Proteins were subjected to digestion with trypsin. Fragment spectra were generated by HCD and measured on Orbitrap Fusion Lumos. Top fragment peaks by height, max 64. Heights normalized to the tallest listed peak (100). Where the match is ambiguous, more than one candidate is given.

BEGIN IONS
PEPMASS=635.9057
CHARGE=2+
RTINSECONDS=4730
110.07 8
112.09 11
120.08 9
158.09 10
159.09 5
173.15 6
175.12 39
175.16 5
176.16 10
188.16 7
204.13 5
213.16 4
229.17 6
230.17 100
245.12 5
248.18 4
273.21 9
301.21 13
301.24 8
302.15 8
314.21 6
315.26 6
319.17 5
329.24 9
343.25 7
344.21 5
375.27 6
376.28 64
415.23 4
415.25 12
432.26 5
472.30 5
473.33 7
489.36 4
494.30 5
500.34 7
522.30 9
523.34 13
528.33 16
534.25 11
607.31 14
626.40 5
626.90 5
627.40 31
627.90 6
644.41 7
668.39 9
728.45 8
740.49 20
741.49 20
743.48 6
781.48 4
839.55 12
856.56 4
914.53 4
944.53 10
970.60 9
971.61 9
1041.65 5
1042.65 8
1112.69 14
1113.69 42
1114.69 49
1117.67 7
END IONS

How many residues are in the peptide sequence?
It contains 10 residues.

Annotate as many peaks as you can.
Imm-R-NH3: 112.09
y1-NH3+: 158.09
y1+: 175.12
intact tag: 230.17
y2-NH3+: 245.12
a1+: 273.21
b1+: 301.21
y3-NH3+: 302.15
y3+: 319.17
y4-NH3+: 415.23
b2+: 415.25
y4+: 432.26
a3+: 500.34
b3+: 528.33
y6-H2O+: 626.40
precursor-H2O++: 626.90
b4+: 627.40
y6+: 644.41
b5+: 740.49
y7+: 743.48
b6+: 839.55
y8+: 856.56
y9+: 970.60
y9+ iso1: 971.61

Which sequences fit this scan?
[TMT6plex]-ANLVLVLGSR (near certain, 99%)